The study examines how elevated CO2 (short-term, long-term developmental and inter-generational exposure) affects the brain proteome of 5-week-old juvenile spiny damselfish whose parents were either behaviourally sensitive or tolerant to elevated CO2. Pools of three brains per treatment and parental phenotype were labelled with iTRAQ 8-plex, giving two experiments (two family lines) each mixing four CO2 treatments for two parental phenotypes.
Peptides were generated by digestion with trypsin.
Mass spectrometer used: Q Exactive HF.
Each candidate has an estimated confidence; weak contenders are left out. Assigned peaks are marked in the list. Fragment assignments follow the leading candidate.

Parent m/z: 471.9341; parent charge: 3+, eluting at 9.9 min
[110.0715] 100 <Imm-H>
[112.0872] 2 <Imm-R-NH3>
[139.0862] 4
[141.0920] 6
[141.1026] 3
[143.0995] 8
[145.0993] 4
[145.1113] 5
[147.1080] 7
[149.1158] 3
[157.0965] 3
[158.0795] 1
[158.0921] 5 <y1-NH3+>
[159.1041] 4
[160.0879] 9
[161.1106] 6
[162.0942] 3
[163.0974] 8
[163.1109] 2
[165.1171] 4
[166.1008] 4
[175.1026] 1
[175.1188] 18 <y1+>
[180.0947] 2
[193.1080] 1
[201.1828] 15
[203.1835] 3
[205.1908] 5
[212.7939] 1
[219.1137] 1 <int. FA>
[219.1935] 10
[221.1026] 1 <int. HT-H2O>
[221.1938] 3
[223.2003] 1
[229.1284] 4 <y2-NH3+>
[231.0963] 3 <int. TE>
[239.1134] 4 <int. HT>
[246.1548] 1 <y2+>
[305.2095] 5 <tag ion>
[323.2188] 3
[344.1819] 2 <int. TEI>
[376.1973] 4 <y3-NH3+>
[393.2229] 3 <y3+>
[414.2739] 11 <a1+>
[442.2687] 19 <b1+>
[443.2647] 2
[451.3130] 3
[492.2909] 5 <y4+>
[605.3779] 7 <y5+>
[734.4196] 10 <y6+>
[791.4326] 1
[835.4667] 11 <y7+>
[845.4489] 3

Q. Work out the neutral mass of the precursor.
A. 1412.780 Da, where the mass equals 3 times (m/z − 1.00728).

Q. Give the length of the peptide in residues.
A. Peptide length = 9 residues.

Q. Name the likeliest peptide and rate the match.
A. (+304.21)-HHTEIVFAR, 99%

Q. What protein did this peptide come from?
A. Sodium/potassium-transporting ATPase subunit alpha (A0A3Q1F6B1), residues 684 to 692 (shared; other genes: 3).

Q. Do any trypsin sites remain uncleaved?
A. The peptide contains none.

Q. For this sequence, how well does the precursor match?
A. The calculated m/z equals 471.9350; accordingly, the error equals -1.9 ppm.